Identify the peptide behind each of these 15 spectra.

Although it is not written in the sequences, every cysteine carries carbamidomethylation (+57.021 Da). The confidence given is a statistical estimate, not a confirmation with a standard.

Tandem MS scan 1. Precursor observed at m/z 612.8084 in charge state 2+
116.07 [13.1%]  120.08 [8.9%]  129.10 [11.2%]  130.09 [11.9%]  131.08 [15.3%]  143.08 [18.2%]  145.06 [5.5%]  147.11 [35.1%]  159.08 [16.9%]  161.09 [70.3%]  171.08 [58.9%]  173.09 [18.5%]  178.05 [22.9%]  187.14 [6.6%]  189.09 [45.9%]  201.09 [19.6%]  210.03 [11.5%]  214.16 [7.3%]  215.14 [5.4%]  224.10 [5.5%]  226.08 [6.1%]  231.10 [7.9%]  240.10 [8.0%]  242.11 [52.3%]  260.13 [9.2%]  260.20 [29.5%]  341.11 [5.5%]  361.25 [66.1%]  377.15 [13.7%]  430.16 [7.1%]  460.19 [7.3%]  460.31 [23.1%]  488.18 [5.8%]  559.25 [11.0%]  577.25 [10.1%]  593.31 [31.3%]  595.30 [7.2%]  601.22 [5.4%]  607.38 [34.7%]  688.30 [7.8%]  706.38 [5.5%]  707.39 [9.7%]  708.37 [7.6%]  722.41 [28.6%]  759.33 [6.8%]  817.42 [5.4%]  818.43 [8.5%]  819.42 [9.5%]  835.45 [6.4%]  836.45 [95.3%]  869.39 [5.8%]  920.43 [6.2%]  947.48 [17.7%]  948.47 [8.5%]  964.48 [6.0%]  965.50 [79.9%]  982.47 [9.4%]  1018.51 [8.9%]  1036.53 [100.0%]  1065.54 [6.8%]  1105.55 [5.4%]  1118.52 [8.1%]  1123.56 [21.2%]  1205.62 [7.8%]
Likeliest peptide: TSAENDFVTIK
Confidence: 99%
Annotated peaks: 147.11 = y1 | 260.20 = y2 | 361.25 = y3 | 460.31 = y4 | 607.38 = y5 | 722.41 = y6 | 836.45 = y7 | 965.50 = y8 | 1036.53 = y9 | 1123.56 = y10 | 189.09 = b2 | 260.13 = b3 | 129.10 = y1-H2O | 130.09 = y1-NH3 | 819.42 = y7-NH3 | 947.48 = y8-H2O | 948.47 = y8-NH3 | 1018.51 = y9-H2O | 1105.55 = y10-H2O | 171.08 = b2-H2O | 242.11 = b3-H2O | 161.09 = a2 | 131.08 = internal SA-CO | 159.08 = internal SA | 173.09 = internal AE-CO | 187.14 = internal TI-CO | 201.09 = internal AE | 215.14 = internal TI | 377.15 = internal NDF | 430.16 = internal AEND | 120.08 = immonium F

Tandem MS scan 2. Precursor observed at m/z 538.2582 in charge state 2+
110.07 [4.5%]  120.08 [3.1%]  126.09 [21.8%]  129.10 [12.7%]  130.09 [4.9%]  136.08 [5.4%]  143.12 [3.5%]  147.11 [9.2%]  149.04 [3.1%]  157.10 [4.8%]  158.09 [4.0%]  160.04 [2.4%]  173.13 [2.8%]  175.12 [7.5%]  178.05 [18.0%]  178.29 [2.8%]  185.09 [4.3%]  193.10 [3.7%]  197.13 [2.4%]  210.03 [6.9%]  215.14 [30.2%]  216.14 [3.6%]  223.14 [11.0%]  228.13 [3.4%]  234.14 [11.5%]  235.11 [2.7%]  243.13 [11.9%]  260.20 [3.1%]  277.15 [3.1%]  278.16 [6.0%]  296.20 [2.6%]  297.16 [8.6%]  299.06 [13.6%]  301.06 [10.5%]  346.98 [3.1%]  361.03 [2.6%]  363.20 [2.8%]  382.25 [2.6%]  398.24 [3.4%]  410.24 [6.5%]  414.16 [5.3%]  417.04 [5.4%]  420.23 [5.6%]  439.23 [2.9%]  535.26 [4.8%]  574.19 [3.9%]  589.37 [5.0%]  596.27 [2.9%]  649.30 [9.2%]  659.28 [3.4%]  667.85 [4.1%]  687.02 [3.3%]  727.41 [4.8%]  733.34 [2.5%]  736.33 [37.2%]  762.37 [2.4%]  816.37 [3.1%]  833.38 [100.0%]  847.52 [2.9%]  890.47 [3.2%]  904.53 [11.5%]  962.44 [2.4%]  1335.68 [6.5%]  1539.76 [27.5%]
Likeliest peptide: IEPSNDCIK
Confidence: 99%
Annotated peaks: 147.11 = y1 | 260.20 = y2 | 420.23 = y3 | 535.26 = y4 | 649.30 = y5 | 736.33 = y6 | 833.38 = y7 | 243.13 = b2 | 129.10 = y1-H2O | 130.09 = y1-NH3 | 215.14 = a2 | 157.10 = internal PS-CO | 185.09 = internal PS | 414.16 = internal PSND | 574.19 = internal PSNDC

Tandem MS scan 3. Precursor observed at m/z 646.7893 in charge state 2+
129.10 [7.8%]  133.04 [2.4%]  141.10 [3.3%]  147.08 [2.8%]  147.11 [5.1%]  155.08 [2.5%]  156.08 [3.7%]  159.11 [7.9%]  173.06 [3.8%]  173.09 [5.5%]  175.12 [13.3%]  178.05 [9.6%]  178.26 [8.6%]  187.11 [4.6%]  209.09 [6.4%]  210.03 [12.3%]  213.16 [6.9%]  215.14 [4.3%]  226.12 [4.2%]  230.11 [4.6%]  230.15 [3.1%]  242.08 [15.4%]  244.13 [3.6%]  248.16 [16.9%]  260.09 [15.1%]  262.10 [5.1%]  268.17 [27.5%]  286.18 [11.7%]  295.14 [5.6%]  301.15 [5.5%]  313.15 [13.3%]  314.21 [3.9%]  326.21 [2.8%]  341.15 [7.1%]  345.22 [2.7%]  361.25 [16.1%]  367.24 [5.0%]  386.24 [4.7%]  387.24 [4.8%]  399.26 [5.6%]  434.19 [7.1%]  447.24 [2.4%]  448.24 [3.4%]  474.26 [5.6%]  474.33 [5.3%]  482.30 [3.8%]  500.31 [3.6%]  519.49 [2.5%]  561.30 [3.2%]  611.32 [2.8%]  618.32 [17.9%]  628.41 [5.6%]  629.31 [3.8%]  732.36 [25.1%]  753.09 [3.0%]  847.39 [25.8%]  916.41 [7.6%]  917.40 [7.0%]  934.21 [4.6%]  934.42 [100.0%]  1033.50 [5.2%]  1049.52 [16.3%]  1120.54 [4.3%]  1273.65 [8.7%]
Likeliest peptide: GDSVSDNGSEAVR
Confidence: 99%
Annotated peaks: 175.12 = y1 | 345.22 = y3 | 474.26 = y4 | 561.30 = y5 | 618.32 = y6 | 732.36 = y7 | 847.39 = y8 | 934.42 = y9 | 1033.50 = y10 | 1120.54 = y11 | 173.06 = b2 | 260.09 = b3 | 301.15 = y6-NH3++ | 916.41 = y9-H2O | 917.40 = y9-NH3 | 242.08 = b3-H2O | 341.15 = b4-H2O | 159.11 = internal SV-CO | 187.11 = internal SV

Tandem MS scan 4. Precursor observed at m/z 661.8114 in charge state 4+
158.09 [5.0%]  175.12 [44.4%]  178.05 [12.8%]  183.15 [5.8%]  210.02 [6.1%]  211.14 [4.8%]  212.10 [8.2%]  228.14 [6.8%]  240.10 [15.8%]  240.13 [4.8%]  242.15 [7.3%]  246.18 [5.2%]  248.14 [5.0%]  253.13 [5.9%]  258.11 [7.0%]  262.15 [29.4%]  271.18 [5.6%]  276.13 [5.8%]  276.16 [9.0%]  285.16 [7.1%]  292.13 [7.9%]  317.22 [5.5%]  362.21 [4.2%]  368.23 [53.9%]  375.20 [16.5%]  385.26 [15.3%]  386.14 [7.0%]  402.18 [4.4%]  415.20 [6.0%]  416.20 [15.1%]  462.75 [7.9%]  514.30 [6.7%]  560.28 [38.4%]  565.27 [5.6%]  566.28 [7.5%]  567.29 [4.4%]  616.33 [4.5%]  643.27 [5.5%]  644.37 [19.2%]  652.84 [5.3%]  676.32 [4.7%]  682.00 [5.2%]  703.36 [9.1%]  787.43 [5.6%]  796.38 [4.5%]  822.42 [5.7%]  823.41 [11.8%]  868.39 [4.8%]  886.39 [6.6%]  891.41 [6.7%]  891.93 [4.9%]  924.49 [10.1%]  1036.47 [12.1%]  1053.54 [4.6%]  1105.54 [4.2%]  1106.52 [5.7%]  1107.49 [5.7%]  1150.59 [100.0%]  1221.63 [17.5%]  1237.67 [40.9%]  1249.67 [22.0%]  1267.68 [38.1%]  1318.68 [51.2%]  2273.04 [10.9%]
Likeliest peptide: EQLTEHNGTDNSPAPEHNQEVGLK
Confidence: 90%
Annotated peaks: 317.22 = y3 | 787.43 = y7 | 924.49 = y8 | 462.75 = y8++ | 1053.54 = y9 | 1150.59 = y10 | 1221.63 = y11 | 1318.68 = y12 | 703.36 = y13++ | 682.00 = y19+++ | 796.38 = y22+++ | 258.11 = b2 | 567.29 = y10-NH3++ | 240.10 = b2-H2O | 891.41 = b8-H2O | 1107.49 = b10-H2O

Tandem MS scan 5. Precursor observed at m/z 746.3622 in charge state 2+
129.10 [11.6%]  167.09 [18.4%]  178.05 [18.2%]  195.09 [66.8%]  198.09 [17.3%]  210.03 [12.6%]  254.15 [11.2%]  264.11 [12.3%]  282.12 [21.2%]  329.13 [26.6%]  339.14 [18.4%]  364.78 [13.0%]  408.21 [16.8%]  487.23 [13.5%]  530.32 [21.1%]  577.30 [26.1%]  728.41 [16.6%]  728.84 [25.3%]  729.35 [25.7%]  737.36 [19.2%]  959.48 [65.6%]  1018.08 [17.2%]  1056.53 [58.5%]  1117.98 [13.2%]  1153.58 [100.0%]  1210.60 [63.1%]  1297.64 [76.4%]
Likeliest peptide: GHSGPPPPQTQSSSK
Confidence: 90%
Annotated peaks: 408.21 = y4 | 959.48 = y9 | 1056.53 = y10 | 1153.58 = y11 | 577.30 = y11++ | 1210.60 = y12 | 1297.64 = y13 | 195.09 = b2 | 282.12 = b3 | 339.14 = b4 | 129.10 = y1-H2O | 264.11 = b3-H2O | 167.09 = a2 | 737.36 = precursor-H2O++

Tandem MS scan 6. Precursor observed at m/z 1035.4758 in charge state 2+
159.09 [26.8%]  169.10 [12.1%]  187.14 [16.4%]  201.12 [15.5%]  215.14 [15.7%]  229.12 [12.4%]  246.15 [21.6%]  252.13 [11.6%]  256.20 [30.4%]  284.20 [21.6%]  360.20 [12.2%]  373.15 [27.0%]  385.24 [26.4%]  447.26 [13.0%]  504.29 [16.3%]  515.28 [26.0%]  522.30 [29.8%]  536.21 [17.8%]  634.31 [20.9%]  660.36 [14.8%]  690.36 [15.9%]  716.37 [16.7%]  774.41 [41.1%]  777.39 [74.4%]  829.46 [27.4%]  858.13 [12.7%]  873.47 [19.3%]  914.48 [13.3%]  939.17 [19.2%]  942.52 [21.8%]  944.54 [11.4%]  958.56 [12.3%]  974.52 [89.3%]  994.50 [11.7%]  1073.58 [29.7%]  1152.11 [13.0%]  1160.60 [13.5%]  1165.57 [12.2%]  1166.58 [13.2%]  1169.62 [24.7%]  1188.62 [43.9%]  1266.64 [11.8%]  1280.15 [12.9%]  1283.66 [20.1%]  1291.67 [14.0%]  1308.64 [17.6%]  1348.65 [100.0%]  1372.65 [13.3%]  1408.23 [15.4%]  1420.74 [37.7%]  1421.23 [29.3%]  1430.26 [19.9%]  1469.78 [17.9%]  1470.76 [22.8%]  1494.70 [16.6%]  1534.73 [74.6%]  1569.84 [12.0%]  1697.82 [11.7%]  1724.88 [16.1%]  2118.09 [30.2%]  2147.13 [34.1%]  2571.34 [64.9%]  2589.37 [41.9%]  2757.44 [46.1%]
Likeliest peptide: WGEYWCDVTVNGLDTVR
Confidence: 99%
Annotated peaks: 660.36 = y6 | 774.41 = y7 | 873.47 = y8 | 974.52 = y9 | 1073.58 = y10 | 1188.62 = y11 | 1348.65 = y12 | 1534.73 = y13 | 373.15 = b3 | 536.21 = b4 | 159.09 = immonium W

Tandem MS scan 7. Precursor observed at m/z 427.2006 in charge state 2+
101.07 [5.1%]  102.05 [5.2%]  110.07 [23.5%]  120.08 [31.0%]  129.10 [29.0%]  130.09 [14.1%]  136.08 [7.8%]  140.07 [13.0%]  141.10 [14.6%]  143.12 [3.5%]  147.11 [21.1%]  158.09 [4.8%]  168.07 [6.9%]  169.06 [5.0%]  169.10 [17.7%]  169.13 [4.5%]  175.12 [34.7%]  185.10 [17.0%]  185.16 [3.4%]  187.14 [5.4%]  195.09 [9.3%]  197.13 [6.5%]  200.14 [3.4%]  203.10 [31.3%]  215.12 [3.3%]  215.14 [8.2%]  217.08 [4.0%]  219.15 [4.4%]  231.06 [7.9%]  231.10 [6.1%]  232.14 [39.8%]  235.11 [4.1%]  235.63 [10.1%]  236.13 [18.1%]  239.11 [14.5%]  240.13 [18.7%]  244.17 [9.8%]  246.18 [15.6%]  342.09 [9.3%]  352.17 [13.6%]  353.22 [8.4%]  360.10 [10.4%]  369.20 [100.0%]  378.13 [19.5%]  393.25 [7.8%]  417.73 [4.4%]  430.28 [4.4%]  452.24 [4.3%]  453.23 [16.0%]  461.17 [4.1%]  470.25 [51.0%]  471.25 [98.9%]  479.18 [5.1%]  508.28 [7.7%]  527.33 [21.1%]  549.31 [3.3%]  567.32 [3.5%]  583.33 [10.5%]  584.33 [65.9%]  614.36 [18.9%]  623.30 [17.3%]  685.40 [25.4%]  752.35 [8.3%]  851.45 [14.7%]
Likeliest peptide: TEDDFVK
Confidence: 99%
Annotated peaks: 147.11 = y1 | 246.18 = y2 | 393.25 = y3 | 508.28 = y4 | 623.30 = y5 | 752.35 = y6 | 231.10 = b2 | 129.10 = y1-H2O | 130.09 = y1-NH3 | 203.10 = a2 | 102.05 = immonium E | 120.08 = immonium F

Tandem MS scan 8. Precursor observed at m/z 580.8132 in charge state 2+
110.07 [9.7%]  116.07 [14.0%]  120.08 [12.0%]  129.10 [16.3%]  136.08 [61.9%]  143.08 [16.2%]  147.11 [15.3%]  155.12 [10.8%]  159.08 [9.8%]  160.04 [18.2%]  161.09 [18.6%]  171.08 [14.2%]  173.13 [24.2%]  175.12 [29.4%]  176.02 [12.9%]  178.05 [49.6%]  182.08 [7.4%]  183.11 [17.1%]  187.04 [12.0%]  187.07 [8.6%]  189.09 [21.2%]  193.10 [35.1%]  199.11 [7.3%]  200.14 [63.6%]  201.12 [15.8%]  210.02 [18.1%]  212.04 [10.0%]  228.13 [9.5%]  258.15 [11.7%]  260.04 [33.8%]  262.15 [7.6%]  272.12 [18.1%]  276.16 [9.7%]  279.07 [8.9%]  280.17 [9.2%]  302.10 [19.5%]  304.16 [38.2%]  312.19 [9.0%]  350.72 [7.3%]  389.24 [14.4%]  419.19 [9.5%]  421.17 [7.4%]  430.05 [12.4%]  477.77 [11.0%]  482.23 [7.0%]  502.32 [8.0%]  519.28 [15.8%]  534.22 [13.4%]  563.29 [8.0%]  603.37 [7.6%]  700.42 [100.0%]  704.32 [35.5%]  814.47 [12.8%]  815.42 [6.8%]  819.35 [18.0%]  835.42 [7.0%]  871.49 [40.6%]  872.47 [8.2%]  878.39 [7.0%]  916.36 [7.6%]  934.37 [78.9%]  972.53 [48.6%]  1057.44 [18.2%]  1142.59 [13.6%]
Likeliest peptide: STTGNPTLLEK
Confidence: 99%
Annotated peaks: 147.11 = y1 | 276.16 = y2 | 389.24 = y3 | 502.32 = y4 | 603.37 = y5 | 700.42 = y6 | 350.72 = y6++ | 814.47 = y7 | 871.49 = y8 | 972.53 = y9 | 189.09 = b2 | 129.10 = y1-H2O | 258.15 = y2-H2O | 477.77 = y9-H2O++ | 171.08 = b2-H2O | 272.12 = b3-H2O | 161.09 = a2 | 312.19 = internal PTL

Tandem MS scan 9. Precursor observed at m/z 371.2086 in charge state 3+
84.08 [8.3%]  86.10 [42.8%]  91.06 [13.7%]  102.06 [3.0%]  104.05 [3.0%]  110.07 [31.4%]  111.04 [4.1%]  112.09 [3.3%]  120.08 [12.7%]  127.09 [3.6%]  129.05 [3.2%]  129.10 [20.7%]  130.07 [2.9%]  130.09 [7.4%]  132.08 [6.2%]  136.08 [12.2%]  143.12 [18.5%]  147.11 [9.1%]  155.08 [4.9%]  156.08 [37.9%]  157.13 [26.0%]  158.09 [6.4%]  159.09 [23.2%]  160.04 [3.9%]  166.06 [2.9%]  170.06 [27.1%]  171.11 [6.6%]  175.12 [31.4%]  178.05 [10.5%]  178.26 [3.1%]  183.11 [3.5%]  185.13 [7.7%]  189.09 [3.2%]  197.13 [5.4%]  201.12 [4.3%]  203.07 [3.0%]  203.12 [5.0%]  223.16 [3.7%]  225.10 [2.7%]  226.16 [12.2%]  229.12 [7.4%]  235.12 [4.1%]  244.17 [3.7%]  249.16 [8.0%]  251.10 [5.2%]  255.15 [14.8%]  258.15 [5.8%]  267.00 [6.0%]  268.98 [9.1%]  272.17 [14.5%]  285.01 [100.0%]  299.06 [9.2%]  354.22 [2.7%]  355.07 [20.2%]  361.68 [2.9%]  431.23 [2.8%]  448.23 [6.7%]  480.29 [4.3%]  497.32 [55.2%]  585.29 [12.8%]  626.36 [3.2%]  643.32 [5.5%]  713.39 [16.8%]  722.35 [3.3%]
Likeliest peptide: VALDSEPKPR
Confidence: 99%
Annotated peaks: 175.12 = y1 | 272.17 = y2 | 497.32 = y4 | 249.16 = y4++ | 626.36 = y5 | 713.39 = y6 | 171.11 = b2 | 158.09 = y1-NH3 | 255.15 = y2-NH3 | 480.29 = y4-NH3 | 143.12 = a2 | 84.08 = immonium K-NH3 | 86.10 = immonium L/I | 102.06 = immonium E | 112.09 = immonium R-NH3

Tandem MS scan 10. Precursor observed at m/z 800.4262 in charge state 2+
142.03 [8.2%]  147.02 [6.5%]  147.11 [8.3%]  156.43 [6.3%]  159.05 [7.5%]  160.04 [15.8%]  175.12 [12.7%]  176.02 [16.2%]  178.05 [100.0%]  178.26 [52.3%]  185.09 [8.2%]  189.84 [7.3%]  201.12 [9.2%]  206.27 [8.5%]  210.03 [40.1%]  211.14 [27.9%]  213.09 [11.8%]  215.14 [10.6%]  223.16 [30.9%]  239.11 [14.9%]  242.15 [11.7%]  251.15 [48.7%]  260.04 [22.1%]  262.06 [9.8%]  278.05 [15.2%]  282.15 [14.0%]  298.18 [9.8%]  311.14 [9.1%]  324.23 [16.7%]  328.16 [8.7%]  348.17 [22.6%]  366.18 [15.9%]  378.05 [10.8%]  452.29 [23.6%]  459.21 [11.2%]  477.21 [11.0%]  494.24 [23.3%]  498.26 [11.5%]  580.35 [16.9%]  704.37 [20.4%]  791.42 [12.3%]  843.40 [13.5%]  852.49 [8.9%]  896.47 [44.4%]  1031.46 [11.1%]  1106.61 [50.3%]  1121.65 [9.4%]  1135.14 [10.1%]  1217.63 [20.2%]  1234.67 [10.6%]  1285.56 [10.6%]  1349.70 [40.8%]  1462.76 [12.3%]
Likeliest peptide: HLDQPLPTSISTYK
Confidence: 99%
Annotated peaks: 147.11 = y1 | 498.26 = y4 | 896.47 = y8 | 1106.61 = y10 | 1234.67 = y11 | 1349.70 = y12 | 251.15 = b2 | 366.18 = b3 | 494.24 = b4 | 704.37 = b6 | 348.17 = b3-H2O | 477.21 = b4-NH3 | 223.16 = a2 | 791.42 = precursor-H2O++

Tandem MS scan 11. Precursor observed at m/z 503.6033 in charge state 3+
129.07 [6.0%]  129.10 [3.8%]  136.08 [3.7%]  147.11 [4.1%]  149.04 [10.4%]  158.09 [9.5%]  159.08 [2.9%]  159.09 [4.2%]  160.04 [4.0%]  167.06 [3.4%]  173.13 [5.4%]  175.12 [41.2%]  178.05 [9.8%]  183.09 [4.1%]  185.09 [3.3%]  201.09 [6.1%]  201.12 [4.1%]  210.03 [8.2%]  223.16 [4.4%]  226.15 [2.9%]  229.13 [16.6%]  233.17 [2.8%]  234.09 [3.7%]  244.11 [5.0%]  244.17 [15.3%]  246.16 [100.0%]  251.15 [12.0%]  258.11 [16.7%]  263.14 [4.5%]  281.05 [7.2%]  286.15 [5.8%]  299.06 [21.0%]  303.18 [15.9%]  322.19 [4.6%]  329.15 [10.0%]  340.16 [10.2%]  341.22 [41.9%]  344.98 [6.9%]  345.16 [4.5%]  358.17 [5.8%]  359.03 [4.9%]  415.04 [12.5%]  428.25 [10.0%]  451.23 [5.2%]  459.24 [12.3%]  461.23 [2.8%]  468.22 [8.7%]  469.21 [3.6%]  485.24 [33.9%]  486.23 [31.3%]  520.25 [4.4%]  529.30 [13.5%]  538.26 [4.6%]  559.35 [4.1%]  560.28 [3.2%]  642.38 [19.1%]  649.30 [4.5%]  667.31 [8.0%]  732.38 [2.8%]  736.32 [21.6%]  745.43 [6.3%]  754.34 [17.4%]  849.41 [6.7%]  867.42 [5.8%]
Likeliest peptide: HLAESESLLTSPPK
Confidence: 99%
Annotated peaks: 147.11 = y1 | 244.17 = y2 | 341.22 = y3 | 428.25 = y4 | 529.30 = y5 | 642.38 = y6 | 251.15 = b2 | 322.19 = b3 | 451.23 = b4 | 538.26 = b5 | 667.31 = b6 | 754.34 = b7 | 867.42 = b8 | 129.10 = y1-H2O | 226.15 = y2-H2O | 520.25 = b5-H2O | 649.30 = b6-H2O | 736.32 = b7-H2O | 849.41 = b8-H2O | 223.16 = a2

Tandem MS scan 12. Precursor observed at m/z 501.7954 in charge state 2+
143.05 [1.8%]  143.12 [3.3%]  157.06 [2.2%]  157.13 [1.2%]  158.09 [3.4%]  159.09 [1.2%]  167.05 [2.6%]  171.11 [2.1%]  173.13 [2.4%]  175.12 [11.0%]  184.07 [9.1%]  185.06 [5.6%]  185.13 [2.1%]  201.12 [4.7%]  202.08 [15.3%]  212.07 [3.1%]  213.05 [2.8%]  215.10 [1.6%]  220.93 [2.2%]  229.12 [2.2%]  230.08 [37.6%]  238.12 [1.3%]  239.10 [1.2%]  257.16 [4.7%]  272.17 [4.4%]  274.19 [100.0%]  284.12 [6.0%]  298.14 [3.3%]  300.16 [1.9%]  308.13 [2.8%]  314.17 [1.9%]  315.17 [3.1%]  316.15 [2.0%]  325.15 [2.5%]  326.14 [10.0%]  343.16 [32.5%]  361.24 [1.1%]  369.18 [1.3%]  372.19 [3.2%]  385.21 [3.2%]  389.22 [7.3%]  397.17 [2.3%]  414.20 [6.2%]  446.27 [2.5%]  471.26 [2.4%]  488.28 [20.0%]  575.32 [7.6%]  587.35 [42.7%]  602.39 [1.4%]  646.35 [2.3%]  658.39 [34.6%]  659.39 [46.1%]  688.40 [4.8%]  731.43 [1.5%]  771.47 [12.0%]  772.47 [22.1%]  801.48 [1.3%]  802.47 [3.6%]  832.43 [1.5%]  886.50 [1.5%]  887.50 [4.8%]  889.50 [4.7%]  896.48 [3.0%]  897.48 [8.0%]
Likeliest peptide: LSAELQLTK
Confidence: 90%
Annotated peaks: 361.24 = y3 | 602.39 = y5 | 731.43 = y6 | 802.47 = y7 | 889.50 = y8 | 201.12 = b2 | 173.13 = a2

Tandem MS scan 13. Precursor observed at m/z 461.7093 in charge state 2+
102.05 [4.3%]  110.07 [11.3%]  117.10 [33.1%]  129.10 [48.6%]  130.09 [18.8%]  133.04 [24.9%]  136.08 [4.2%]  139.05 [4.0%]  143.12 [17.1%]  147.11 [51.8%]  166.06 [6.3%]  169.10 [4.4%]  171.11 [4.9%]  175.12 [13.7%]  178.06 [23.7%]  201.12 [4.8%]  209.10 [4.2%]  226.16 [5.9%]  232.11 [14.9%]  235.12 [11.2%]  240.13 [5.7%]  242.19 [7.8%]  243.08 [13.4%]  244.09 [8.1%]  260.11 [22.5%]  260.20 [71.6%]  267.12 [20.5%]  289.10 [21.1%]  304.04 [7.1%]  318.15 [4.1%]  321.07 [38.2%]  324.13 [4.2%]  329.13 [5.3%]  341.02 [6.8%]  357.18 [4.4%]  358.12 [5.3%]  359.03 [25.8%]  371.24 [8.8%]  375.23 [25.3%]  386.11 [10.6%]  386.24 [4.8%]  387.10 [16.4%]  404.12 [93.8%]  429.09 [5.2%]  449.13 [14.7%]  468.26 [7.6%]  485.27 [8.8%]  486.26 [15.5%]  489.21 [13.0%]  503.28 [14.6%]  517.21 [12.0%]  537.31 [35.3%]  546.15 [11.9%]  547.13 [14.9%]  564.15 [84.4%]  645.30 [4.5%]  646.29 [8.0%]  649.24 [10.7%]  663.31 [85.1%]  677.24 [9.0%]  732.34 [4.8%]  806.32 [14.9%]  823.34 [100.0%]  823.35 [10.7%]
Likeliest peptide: VCCQDIK
Confidence: 99%
Annotated peaks: 147.11 = y1 | 260.20 = y2 | 375.23 = y3 | 503.28 = y4 | 663.31 = y5 | 823.34 = y6 | 260.11 = b2 | 129.10 = y1-H2O | 130.09 = y1-NH3 | 242.19 = y2-H2O | 485.27 = y4-H2O | 486.26 = y4-NH3 | 645.30 = y5-H2O | 646.29 = y5-NH3 | 806.32 = y6-NH3 | 232.11 = a2 | 357.18 = internal QDI | 404.12 = internal CQD | 449.13 = internal CCQ | 517.21 = internal CQDI | 564.15 = internal CCQD | 133.04 = immonium C(cam)

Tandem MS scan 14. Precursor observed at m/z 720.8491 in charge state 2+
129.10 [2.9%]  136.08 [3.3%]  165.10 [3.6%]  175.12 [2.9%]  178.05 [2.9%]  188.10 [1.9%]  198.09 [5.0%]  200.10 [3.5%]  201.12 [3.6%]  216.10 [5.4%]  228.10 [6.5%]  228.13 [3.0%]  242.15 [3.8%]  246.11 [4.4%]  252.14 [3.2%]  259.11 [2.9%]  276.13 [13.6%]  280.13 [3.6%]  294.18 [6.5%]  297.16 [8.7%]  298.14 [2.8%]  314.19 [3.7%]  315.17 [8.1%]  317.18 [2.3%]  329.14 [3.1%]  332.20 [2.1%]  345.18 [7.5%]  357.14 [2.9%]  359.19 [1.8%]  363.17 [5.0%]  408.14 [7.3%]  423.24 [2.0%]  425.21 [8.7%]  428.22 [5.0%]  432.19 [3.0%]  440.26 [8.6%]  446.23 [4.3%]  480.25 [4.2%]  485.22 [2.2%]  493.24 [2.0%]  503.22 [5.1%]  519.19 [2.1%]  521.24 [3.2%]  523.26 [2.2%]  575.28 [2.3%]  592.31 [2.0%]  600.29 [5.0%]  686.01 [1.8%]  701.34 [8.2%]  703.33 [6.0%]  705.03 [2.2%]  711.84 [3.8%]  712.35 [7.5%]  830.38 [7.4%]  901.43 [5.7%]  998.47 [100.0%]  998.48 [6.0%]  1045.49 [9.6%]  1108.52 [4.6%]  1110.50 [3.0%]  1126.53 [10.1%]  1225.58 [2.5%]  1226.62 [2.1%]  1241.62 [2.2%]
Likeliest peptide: QSVQPAETCPPAR
Confidence: 99%
Annotated peaks: 175.12 = y1 | 440.26 = y4 | 600.29 = y5 | 701.34 = y6 | 830.38 = y7 | 901.43 = y8 | 998.47 = y9 | 1126.53 = y10 | 216.10 = b2 | 315.17 = b3 | 423.24 = y4-NH3 | 1108.52 = y10-H2O | 198.09 = b2-H2O | 297.16 = b3-H2O | 298.14 = b3-NH3 | 425.21 = b4-H2O | 523.26 = b5-NH3 | 188.10 = a2 | 711.84 = precursor-H2O++ | 712.35 = precursor-NH3++ | 228.13 = internal VQ

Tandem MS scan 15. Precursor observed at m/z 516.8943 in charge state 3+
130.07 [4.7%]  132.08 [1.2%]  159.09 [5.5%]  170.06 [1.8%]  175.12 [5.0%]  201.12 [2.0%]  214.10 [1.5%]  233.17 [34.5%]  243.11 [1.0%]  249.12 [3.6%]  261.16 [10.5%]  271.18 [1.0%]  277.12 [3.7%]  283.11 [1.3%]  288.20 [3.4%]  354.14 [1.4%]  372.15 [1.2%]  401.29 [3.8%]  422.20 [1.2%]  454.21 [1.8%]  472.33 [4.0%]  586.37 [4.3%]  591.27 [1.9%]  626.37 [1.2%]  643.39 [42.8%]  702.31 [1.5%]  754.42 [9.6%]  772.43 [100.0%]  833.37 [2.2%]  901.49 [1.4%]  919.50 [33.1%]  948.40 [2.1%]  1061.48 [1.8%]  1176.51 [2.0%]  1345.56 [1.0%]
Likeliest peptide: WWDLDNQHCFK
Confidence: 90%
Annotated peaks: 454.21 = y3 | 591.27 = y4 | 833.37 = y6 | 948.40 = y7 | 1061.48 = y8 | 1176.51 = y9 | 702.31 = y5-NH3 | 1345.56 = y10-NH3 | 159.09 = immonium W

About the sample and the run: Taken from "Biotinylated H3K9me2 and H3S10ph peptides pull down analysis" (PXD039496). The specimen is from Mus musculus. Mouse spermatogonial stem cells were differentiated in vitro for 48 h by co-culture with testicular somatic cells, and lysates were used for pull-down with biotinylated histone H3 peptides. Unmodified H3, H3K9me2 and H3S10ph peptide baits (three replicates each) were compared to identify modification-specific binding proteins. The peptides come from proteins digested with trypsin. Instrument used: Orbitrap Fusion Lumos. The software merged each recognised isotope cluster into one peak at charge 1.